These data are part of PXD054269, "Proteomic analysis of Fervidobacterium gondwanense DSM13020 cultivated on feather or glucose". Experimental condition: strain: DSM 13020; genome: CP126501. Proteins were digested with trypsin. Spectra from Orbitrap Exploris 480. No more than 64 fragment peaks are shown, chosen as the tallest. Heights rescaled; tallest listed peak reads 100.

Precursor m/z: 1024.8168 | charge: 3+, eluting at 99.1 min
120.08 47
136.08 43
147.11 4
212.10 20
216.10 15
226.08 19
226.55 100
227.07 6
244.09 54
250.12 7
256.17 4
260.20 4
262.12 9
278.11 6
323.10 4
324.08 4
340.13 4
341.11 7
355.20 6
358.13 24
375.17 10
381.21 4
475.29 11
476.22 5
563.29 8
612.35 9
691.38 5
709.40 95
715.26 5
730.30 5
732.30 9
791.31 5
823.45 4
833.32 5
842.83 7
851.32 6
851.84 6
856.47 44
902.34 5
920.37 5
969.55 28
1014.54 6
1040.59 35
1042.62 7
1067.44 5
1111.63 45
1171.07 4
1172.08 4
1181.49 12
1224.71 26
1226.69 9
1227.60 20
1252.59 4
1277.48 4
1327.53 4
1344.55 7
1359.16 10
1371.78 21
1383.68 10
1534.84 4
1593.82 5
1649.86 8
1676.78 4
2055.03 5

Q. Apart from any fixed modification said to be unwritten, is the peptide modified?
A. None.

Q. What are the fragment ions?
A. 120.08 (immonium F), 136.08 (immonium Y), 147.11 (y1), 212.10 (int NP), 216.10 (a2), 226.08 (b2-H2O), 227.07 (b2-NH3), 244.09 (b2), 250.12 (int NY-CO), 256.17 (int LAA), 260.20 (y2), 262.12 (int FN), 278.11 (int NY), 340.13 (b3-H2O), 341.11 (b3-NH3), 355.20 (y6++), 358.13 (b3), 375.17 (int PNY), 475.29 (y4), 476.22 (int PNYT), 563.29 (int PHSQL), 612.35 (y5), 691.38 (y6-H2O), 709.40 (y6), 715.26 (b6-NH3), 732.30 (b6), 856.47 (y7), 969.55 (y8), 1040.59 (y9), 1111.63 (y10), 1171.07 (y20++), 1224.71 (y11), 1277.48 (b11), 1371.78 (y12), 1534.84 (y13)

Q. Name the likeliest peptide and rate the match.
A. NENPNYTGEEEFNYFLAALFPHSQLK
Assignment confidence: very strong, 99%